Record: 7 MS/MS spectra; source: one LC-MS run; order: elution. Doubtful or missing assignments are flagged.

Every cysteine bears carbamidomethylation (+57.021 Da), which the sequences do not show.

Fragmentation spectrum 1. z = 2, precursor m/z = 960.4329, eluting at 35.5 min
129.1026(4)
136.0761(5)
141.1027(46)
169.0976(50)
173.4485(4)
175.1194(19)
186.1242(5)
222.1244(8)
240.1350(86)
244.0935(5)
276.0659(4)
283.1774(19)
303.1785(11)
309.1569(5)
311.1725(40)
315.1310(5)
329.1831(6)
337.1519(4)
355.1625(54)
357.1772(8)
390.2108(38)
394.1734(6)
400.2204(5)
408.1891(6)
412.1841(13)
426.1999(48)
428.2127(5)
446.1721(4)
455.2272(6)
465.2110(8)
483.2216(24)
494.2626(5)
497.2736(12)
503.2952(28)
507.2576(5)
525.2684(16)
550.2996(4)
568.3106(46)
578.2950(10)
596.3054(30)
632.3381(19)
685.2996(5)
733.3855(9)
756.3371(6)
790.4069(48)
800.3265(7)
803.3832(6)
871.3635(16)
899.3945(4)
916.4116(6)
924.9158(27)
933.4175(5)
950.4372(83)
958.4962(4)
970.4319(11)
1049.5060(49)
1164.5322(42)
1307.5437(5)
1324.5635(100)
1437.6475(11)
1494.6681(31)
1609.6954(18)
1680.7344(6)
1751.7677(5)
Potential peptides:
#1 APAAEGICD[Methyl]ACGTELSQR, probability 55%
#2 APAAE[Methyl]GICDACGTELSQR, probability 30%
The fragments leave the site open.
Assignments (top candidate):
175.12	y1
303.18	y2
390.21	y3
503.30	y4
632.34	y5
733.39	y6
790.41	y7
950.44	y8
1609.70	y14
1680.73	y15
1751.77	y16
924.92	y17^2
169.10	b2
240.14	b3
311.17	b4
899.39	b9
970.43	b10
933.42	y8-NH3
916.41	y17-NH3^2
222.12	b3-H2O
141.10	a2
283.18	a4
329.18	internal-LSQ
426.20	internal-PAAEG

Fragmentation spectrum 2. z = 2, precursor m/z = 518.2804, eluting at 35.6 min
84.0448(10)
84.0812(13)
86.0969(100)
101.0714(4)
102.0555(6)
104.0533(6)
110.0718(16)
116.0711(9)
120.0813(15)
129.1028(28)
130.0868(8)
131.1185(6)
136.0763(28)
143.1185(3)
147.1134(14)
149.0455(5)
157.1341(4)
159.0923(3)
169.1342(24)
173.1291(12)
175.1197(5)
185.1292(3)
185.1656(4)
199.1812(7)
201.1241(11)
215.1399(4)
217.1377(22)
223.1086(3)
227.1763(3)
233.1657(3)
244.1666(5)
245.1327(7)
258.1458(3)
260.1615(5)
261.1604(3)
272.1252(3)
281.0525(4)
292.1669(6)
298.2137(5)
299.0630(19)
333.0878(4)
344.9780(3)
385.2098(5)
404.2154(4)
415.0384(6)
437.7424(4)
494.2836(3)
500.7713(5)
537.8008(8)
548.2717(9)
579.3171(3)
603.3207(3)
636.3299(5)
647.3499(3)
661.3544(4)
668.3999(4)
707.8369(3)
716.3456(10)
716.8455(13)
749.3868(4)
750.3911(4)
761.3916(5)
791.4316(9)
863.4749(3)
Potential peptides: not identified

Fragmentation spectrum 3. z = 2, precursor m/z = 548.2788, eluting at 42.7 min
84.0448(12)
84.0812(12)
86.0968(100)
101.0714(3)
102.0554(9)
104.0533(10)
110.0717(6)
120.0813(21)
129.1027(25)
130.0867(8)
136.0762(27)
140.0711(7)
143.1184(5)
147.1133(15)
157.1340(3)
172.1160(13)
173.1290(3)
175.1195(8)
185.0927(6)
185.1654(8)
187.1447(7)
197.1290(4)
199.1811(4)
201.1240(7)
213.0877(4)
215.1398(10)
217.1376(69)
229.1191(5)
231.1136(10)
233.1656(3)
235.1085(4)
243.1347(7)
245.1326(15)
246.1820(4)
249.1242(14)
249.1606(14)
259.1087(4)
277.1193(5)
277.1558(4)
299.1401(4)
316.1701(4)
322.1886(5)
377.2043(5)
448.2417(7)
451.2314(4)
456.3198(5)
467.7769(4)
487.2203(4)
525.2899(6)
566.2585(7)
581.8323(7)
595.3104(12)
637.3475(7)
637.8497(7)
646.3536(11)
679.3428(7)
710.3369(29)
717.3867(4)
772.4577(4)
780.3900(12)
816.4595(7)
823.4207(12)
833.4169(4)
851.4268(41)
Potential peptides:
#1 MIATIDEFR, probability 99%
Assignments:
175.12	y1
322.19	y2
451.23	y3
566.26	y4
679.34	y5
780.39	y6
851.43	y7
245.13	b2
316.17	b3
833.42	y7-H2O
217.14	a2
187.14	internal-TI-CO
197.13	internal-TI-H2O
201.12	internal-ID-CO
215.14	internal-TI
229.12	internal-ID
249.12	internal-EF-CO
259.11	internal-EF-H2O
277.12	internal-EF
84.04	imm. E-H2O
86.10	imm. L/I
102.06	imm. E
104.05	imm. M
120.08	imm. F

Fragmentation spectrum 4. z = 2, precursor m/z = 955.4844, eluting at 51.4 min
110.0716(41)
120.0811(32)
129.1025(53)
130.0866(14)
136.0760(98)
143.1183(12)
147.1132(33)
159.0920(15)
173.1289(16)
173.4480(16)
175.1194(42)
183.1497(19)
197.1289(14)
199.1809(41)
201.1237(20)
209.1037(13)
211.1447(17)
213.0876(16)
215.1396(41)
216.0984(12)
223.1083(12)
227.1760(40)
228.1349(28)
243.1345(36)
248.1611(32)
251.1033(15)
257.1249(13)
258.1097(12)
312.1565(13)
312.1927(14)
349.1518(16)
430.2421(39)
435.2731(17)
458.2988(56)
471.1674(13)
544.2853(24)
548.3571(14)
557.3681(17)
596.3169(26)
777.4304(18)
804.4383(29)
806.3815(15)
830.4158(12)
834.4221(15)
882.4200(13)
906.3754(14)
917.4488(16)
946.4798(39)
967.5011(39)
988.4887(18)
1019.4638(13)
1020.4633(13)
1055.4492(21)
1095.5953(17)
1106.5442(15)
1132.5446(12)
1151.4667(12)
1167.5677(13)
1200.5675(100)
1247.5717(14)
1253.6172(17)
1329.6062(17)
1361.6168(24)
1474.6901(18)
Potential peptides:
#1 LIAHLNDILNNDEVCR isolated at M+1, probability 99%
Assignments:
175.12	y1
906.38	y7
1019.46	y8
1132.54	y9
1247.57	y10
1361.62	y11
1474.69	y12
806.38	y13^2
227.18	b2
435.27	b4
548.36	b5
777.43	b7
199.18	a2
946.48	precursor-NH3^2
110.07	imm. H
1020.46	y8 M+1

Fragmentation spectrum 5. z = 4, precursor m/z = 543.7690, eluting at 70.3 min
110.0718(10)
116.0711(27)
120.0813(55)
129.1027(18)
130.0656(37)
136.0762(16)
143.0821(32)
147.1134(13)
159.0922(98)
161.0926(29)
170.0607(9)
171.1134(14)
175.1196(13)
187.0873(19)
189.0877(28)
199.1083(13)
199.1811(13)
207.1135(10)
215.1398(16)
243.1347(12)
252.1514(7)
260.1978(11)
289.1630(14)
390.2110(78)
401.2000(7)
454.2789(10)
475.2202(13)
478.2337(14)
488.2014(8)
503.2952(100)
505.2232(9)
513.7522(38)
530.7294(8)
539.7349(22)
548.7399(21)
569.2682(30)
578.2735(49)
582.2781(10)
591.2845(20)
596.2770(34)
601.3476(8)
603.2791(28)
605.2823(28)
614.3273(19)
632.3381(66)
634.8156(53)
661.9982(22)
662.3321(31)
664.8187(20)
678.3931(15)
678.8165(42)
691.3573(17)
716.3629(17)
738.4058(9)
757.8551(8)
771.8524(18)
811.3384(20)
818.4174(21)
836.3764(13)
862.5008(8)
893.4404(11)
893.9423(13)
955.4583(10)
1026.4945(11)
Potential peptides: unidentified

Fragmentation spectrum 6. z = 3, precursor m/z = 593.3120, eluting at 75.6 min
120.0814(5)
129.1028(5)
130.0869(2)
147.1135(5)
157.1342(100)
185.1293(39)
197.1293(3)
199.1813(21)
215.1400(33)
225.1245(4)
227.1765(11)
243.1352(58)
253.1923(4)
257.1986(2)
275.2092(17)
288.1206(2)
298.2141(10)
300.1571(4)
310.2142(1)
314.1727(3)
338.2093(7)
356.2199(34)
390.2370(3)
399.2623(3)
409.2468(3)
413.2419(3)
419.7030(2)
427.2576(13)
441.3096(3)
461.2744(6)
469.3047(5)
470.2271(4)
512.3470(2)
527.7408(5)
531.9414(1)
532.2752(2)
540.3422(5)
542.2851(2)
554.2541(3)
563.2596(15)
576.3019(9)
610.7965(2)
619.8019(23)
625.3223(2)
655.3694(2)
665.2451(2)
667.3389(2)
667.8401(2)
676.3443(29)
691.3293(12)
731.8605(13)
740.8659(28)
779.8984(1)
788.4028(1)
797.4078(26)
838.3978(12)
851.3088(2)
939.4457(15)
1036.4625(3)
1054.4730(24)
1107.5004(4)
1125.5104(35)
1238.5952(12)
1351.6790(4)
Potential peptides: unknown

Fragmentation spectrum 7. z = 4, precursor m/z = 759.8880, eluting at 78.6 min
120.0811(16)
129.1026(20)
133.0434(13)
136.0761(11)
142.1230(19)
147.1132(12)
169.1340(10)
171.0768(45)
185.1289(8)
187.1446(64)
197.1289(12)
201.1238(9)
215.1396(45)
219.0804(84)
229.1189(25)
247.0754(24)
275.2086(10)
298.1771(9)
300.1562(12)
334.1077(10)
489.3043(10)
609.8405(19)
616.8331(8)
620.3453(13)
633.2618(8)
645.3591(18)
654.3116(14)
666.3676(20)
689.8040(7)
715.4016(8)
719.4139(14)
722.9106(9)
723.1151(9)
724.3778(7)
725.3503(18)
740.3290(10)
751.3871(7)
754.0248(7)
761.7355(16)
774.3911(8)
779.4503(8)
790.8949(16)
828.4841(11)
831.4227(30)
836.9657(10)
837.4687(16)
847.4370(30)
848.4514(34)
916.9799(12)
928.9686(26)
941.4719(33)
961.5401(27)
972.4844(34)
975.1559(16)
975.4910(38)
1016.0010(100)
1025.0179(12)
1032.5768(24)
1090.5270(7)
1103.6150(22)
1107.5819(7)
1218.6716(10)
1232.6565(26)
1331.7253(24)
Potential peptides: unidentified

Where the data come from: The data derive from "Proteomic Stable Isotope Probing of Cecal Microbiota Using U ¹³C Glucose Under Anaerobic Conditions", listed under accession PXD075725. Proteins extracted from anaerobic cultures, FASP trypsin digestion (30 kDa filters), desalted; 1 µg peptides on XSelect CSH C18 nanoLC, 90 min gradient, Orbitrap Fusion DDA, HCD MS2 at 30,000 resolution, 5 m/z isolation window. Conditions of this sample: organism: mouse cecal microbiota; treatment: 100% U-13C glucose labelling; medium: deoxygenated M9 medium with 0.3 g/L sodium thioglycolate; setting: anaerobic incubation. Proteolysis: trypsin. Precursors were fragmented using HCD; instrument: Orbitrap Fusion Lumos.